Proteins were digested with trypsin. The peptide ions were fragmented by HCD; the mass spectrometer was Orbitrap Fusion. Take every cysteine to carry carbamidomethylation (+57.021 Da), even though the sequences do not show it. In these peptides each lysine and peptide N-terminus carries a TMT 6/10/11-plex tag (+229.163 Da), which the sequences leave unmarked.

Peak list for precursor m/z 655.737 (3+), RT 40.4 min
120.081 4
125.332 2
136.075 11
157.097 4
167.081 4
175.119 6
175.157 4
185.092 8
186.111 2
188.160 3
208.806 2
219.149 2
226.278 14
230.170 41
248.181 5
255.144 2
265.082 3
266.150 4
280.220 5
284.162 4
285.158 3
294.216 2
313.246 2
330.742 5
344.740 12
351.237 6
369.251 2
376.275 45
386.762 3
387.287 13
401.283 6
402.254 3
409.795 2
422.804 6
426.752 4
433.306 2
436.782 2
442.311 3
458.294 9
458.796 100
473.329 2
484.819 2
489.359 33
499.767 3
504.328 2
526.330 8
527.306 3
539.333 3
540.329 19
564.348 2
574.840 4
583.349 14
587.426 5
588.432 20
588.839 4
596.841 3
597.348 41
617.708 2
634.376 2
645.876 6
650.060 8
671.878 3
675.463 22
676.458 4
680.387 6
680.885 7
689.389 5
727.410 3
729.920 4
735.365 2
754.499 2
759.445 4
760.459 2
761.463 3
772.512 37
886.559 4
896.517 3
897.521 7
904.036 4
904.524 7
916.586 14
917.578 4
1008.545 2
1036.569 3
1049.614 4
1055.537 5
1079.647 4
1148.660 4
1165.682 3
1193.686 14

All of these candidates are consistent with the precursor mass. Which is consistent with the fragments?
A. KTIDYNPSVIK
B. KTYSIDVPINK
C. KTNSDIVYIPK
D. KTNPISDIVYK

Pick A, KTIDYNPSVIK. Ion types: b and y; matched: 20 for A, 5 for B, 5 for C and 5 for D.

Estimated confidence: 99%
Matched peaks:
- 376.275: y1
- 489.359: y2
- 588.432: y3
- 675.463: y4
- 772.512: y5
- 386.762: y5^2
- 886.559: y6
- 1049.614: y7
- 587.426: b1
- 294.216: b1^2
- 344.740: b2^2
- 401.283: b3^2
- 916.586: b4
- 458.796: b4^2
- 1079.647: b5
- 540.329: b5^2
- 1193.686: b6
- 597.348: b6^2
- 645.876: b7^2
- 689.389: b8^2
- 754.499: y5-H2O
- 588.839: b6-NH3^2
- 680.387: b8-H2O^2
- 680.885: b8-NH3^2
- 729.920: b9-H2O^2
- 650.060: precursor-NH3^3
- 157.097: internal-PS-CO
- 167.081: internal-PS-H2O
- 185.092: internal-PS
- 266.150: internal-PSV-H2O
- 284.162: internal-PSV
- 136.075: imm Y
- 230.170: whole tag